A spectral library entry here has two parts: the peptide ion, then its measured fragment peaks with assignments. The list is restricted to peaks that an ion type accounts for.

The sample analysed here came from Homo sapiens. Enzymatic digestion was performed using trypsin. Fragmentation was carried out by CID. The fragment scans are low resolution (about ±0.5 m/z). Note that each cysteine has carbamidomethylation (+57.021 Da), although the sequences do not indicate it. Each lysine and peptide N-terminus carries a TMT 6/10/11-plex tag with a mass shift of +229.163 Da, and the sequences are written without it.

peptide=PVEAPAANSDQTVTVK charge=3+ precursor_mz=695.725
[376.3 41] = y1
[377.3 6] = y1 iso1
[475.4 11] = y2
[476.4 1] = y2 iso1
[555.3 2] = b3
[576.4 29] = y3
[577.4 6] = y3 iso1
[626.4 5] = b4
[646.7 8] = y10 2+ or b11-H2O 2+
[675.4 8] = y4
[706.0 9] = b12 2+
[746.6 61] = b13-H2O 2+
[755.6 10] = b13 2+
[776.6 3] = y5
[794.5 2] = b6
[797.1 14] = b14-H2O 2+
[806.1 15] = b14 2+
[846.7 100] = b15-H2O 2+
[855.7 8] = b15 2+
[865.5 4] = b7
[979.6 2] = b8
Match confidence: high